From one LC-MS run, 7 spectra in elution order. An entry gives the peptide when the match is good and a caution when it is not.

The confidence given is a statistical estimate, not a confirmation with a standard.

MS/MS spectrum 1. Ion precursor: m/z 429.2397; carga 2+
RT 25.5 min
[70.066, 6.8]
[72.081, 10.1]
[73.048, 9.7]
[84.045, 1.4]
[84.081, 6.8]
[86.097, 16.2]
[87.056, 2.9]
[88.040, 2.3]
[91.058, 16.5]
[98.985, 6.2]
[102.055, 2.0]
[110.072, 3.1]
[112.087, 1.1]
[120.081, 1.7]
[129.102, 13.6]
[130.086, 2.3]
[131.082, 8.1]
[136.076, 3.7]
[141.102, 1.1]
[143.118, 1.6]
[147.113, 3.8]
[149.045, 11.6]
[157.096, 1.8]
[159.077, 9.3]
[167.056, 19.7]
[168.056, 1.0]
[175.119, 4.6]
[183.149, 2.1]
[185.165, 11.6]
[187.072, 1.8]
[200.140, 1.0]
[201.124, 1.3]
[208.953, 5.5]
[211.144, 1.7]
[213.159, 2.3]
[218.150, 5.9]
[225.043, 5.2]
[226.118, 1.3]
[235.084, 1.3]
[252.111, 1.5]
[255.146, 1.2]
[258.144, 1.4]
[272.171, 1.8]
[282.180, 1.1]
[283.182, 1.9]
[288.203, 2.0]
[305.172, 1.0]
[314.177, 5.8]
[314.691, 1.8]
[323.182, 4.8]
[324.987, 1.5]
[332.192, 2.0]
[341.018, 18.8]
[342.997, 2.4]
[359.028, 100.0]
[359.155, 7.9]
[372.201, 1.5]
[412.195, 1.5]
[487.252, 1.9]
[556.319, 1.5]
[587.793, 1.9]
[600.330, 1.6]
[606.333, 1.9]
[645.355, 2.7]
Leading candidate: SAVLKPQN(deam)
Est. probability: 0.40
Neutral mass: 856.465 Da
Explained peaks: imm. P = 70.07 | imm. V = 72.08 | imm. Q-NH3 = 84.05 | imm. K-NH3 = 84.08 | imm. L/I = 86.10 | a2 = 131.08 | b2 = 159.08 | b3 = 258.14 | y3 = 359.16 | y4 = 487.25 | y5 = 600.33

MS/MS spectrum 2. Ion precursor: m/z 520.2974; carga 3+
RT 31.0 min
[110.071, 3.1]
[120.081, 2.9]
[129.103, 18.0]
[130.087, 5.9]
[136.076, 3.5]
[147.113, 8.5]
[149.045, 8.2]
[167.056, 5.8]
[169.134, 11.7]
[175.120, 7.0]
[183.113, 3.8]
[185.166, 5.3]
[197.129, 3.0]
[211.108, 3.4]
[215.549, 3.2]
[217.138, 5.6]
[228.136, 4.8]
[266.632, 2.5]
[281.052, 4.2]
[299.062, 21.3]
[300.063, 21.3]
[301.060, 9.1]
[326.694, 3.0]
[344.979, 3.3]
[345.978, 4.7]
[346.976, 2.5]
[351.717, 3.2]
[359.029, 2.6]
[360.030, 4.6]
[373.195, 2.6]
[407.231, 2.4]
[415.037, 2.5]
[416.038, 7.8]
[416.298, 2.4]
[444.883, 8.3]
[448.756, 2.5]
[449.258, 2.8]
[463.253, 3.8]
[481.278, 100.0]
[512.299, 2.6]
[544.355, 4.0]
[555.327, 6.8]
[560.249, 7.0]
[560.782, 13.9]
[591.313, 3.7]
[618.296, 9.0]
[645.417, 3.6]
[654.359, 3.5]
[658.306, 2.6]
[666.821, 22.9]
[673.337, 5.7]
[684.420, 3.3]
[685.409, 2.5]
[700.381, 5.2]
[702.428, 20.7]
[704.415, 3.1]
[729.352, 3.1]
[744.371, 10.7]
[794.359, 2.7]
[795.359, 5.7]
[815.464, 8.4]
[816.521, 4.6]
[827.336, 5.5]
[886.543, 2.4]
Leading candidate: KEQC(pam)LALGTQLRK
Est. probability: 0.65
Neutral mass: 1557.870 Da
Explained peaks: y1-H2O = 129.10 | y1-NH3 = 130.09 | y1 = 147.11 | y6^2 = 351.72 | y3 = 416.30 | y4 = 544.36 | b4 = 560.25 | b5 = 673.34 | y6-H2O = 684.42 | y6-NH3 = 685.41 | y6 = 702.43 | b6 = 744.37 | y8 = 886.54

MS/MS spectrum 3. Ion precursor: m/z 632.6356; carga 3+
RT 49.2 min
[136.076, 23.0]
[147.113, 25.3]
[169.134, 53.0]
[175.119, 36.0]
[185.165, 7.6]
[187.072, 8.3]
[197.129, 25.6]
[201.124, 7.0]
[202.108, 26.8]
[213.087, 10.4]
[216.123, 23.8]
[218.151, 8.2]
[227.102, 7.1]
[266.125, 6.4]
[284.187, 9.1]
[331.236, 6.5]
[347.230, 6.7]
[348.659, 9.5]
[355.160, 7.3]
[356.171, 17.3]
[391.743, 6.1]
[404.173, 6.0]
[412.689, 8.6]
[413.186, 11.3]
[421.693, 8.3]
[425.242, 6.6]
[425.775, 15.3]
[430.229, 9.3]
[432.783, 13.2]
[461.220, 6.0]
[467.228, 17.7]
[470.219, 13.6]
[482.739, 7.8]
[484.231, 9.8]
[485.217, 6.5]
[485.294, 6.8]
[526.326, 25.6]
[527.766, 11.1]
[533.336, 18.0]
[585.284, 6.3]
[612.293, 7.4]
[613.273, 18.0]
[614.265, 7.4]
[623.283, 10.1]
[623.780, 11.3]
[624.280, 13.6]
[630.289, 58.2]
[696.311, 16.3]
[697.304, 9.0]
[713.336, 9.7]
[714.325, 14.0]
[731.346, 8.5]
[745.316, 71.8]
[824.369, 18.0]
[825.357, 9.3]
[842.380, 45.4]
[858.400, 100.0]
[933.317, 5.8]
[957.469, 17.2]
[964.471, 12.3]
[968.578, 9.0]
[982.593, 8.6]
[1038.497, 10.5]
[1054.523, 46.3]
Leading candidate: AFHQQ(deam)TQPVIDYYER
Est. probability: 0.55
Alternative assignments: AFHQ(deam)QTQPVIDYYER - 0.40
Positional isomers that this scan does not fully resolve.
Neutral mass: 1894.885 Da
Explained peaks (first sequence): imm. Y = 136.08 | internal PV-CO = 169.13 | y1 = 175.12 | internal PV = 197.13 | internal HQ = 266.13 | b6-H2O^2 = 348.66 | b3 = 356.17 | b7-H2O^2 = 412.69 | b7^2 = 421.69 | internal PVID = 425.24 | b8-H2O^2 = 461.22 | y3 = 467.23 | b8^2 = 470.22 | b4 = 484.23 | y8^2 = 527.77 | b5 = 613.27 | y4 = 630.29 | b6-H2O = 696.31 | b6 = 714.33 | y5 = 745.32 | b7-H2O = 824.37 | b7-NH3 = 825.36 | b7 = 842.38 | y6 = 858.40 | y7 = 957.47 | b9 = 1038.50 | y8 = 1054.52

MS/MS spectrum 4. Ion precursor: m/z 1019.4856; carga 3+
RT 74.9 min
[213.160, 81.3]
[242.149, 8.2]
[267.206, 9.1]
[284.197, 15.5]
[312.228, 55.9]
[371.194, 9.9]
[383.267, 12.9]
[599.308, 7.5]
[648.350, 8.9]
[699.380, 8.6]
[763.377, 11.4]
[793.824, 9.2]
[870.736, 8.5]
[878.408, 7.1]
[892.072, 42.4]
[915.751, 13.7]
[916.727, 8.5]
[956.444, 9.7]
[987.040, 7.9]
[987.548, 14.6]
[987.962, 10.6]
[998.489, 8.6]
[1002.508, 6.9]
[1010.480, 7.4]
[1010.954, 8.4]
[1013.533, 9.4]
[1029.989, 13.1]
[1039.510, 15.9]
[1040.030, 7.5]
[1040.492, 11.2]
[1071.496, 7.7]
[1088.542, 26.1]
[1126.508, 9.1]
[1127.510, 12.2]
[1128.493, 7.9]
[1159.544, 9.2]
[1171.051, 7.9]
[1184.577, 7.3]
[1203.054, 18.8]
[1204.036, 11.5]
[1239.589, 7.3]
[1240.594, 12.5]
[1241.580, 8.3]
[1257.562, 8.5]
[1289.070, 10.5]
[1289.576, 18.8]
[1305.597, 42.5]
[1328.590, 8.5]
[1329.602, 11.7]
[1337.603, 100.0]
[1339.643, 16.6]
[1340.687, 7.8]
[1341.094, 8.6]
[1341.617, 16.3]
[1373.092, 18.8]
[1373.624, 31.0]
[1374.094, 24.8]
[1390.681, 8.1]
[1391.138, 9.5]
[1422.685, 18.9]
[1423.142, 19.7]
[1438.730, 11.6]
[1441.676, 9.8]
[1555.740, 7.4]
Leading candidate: VLVAPGDSGSDERGPGGAW(diox)QPLDDVIM(ox)GGR
Est. probability: 0.35
Neutral mass: 3055.435 Da
Explained peaks: b2 = 213.16 | internal LVA = 284.20 | b3 = 312.23 | b4 = 383.27 | y6 = 648.35 | y7-CH4SO = 699.38 | y7 = 763.38 | y8 = 878.41 | y27^3 = 915.75 | b11 = 998.49 | y19^2 = 1029.99 | y10 = 1088.54 | b12 = 1127.51 | y22^2 = 1159.54 | y23-CH4SO^2 = 1171.05 | y23^2 = 1203.05 | y25^2 = 1289.07 | y25^2 isotope = 1289.58 | y26-CH4SO^2 = 1305.60 | y26-H2O^2 = 1328.59 | y26^2 = 1337.60 | y27^2 = 1373.09 | b29^2 = 1441.68

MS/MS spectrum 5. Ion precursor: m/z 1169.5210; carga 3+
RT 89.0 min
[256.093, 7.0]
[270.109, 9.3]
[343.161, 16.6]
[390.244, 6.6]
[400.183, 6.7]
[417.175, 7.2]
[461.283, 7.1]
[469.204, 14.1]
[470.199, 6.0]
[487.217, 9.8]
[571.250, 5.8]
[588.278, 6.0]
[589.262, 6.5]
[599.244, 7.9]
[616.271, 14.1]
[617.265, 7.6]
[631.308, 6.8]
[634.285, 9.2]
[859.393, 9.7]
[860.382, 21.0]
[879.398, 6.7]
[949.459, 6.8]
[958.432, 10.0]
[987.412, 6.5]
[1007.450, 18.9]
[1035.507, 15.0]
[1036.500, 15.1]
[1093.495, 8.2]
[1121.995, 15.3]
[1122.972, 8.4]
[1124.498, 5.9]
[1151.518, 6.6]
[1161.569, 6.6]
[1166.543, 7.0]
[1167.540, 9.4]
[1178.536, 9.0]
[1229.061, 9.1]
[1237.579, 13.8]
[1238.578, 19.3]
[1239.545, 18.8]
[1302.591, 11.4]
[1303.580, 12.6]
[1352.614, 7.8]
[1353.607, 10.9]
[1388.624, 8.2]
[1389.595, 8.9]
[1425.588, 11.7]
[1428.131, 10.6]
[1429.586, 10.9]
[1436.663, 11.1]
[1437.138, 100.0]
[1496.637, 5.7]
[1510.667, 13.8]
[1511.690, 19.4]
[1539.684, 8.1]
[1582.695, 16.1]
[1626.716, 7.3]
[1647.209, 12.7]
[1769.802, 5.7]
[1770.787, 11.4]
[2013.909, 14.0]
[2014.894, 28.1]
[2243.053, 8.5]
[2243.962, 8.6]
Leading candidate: NVEGSFPGDFTLGGNPFGSSWDAMSEETQ(deam)ASKR
Est. probability: 0.95
Modified residues: deamidation on Q29
Molecular formula: C151H220N40O55S
Neutral mass: 3505.541 Da
Explained peaks: internal PGD = 270.11 | b3 = 343.16 | y3 = 390.24 | b4 = 400.18 | y4 = 461.28 | b5-H2O = 469.20 | b5-NH3 = 470.20 | b5 = 487.22 | b6-H2O = 616.27 | b6-NH3 = 617.27 | internal PGDFTL = 631.31 | b6 = 634.29 | y8 = 949.46 | y9 = 1036.50 | y20^2 = 1093.50 | y21^2 = 1122.00 | b11 = 1151.52 | y10 = 1167.54 | y22^2 = 1178.54 | y23^2 = 1229.06 | y11 = 1238.58 | y24^2 = 1302.59 | b13-H2O = 1303.58 | y12 = 1353.61 | y26^2 = 1388.62 | y27-H2O^2 = 1428.13 | y27^2 = 1437.14 | y28^2 = 1510.67 | y13 = 1539.68 | y30^2 = 1582.70 | y14 = 1626.72 | y31^2 = 1647.21 | y16 = 1770.79 | y18 = 2014.89

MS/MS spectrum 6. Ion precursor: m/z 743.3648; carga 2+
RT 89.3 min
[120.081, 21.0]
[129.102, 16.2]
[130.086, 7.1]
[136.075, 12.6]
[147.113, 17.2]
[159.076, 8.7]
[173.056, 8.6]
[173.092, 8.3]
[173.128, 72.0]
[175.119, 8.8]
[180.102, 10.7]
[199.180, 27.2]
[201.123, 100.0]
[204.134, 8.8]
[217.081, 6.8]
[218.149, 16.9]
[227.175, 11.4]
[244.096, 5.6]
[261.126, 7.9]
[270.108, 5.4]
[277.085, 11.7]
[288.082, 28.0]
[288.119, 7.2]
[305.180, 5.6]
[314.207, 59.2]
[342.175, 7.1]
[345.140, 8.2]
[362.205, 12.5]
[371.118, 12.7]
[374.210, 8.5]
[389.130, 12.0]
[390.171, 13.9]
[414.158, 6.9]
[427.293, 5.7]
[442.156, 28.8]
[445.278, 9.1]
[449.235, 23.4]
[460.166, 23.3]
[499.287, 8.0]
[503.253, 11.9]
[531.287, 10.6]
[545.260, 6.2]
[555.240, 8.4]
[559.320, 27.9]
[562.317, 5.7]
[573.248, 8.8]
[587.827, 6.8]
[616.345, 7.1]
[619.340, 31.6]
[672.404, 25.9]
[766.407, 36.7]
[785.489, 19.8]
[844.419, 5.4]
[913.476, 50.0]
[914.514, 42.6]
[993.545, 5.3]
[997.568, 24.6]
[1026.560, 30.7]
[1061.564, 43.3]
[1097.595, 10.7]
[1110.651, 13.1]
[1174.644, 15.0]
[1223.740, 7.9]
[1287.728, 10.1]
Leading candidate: N(deam)GDTALFFGLSGTGK
Est. probability: 0.99
Modified residues: deamidation on N1
Molecular formula: C66H100N16O23
Neutral mass: 1484.715 Da
Explained peaks: imm. F = 120.08 | y1-H2O = 129.10 | y1-NH3 = 130.09 | y1 = 147.11 | b2 = 173.06 | y2 = 204.13 | internal DTA-H2O = 270.11 | b3 = 288.08 | internal DTA = 288.12 | y3 = 305.18 | internal GDTA = 345.14 | y4 = 362.21 | b4-H2O = 371.12 | b4 = 389.13 | b5-H2O = 442.16 | y5 = 449.24 | b5 = 460.17 | b6-H2O = 555.24 | y6 = 562.32 | b6 = 573.25 | y7 = 619.34 | y8 = 766.41 | y9 = 913.48 | y10 = 1026.56 | y11 = 1097.60

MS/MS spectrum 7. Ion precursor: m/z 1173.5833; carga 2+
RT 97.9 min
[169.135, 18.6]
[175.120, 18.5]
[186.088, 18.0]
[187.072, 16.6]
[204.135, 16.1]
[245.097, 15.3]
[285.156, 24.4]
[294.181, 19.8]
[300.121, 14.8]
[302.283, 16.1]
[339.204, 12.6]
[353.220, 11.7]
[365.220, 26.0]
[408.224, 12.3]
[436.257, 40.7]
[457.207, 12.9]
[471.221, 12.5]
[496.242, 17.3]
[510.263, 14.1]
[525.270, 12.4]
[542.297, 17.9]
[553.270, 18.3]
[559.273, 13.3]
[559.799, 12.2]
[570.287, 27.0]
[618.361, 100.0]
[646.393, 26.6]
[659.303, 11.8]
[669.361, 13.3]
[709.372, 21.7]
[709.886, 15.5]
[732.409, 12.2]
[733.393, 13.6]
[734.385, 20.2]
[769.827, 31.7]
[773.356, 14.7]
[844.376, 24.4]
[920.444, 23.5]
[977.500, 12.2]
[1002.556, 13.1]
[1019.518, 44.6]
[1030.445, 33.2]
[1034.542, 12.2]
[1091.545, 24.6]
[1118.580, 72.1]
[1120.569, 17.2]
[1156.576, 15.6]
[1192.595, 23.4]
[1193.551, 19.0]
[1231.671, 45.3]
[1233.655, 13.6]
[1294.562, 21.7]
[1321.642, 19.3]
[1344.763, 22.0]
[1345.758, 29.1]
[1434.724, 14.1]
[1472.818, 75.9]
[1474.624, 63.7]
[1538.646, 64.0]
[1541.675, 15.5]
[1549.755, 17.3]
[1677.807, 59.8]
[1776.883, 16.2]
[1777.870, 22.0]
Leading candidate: NAVDGLVGADIETGGPFDPLGFGK
Est. probability: 0.99
Modified residues: none
Molecular formula: C105H160N26O35
Neutral mass: 2345.152 Da
Explained peaks: b2 = 186.09 | y2 = 204.14 | b3 = 285.16 | y4 = 408.22 | b5 = 457.21 | a6 = 542.30 | b6-NH3 = 553.27 | b6 = 570.29 | y6 = 618.36 | b7 = 669.36 | y7 = 733.39 | y9 = 977.50 | y10 = 1034.54 | y11 = 1091.55 | y12 = 1192.60 | y13 = 1321.64 | y14 = 1434.72 | y15 = 1549.76 | y17 = 1677.81 | y18 = 1776.88

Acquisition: The origin of the sample is Ectocarpus siliculosus. Experimental condition: strain: Ec32; material: histones from isolated nuclei; extract: acid-extracted histones, SDS-PAGE gel band, protease digest. Proteolytic enzyme: trypsin. Instrument and fragmentation method: Q Exactive HF-X, HCD.